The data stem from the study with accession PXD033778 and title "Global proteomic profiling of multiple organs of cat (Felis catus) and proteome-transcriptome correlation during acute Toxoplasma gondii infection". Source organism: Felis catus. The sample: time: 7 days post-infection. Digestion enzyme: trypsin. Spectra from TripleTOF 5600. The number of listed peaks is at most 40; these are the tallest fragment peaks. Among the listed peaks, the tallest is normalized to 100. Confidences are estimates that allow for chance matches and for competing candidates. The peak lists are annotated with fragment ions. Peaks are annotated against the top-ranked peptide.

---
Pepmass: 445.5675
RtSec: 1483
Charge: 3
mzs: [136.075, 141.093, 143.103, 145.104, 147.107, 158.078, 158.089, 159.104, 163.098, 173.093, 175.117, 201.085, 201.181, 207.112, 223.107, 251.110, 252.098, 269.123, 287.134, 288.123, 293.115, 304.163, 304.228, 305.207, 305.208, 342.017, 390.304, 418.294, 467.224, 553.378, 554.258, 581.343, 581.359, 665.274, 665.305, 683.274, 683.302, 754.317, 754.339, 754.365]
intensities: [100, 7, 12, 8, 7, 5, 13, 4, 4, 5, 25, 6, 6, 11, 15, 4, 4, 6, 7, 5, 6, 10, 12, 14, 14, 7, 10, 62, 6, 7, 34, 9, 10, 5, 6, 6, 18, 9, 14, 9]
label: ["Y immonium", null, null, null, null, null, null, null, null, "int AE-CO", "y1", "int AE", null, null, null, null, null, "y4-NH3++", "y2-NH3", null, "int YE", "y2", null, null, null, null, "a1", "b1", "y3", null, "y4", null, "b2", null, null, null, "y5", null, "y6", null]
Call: (+304.21)-LYAESYER (firm, 99%)
Modifications: an iTRAQ 8-plex tag on the N-terminus
Formula: C53[13C]7H91N14[15N]O19
Calculated monoisotopic mass: 1333.6821 Da
Precursor error: -1.1 ppm
Source protein: Phosphoglucomutase 5 (PGM5, A0ABI7ZEQ0)
Species: Felis catus
Order not fixed by the main ion series: none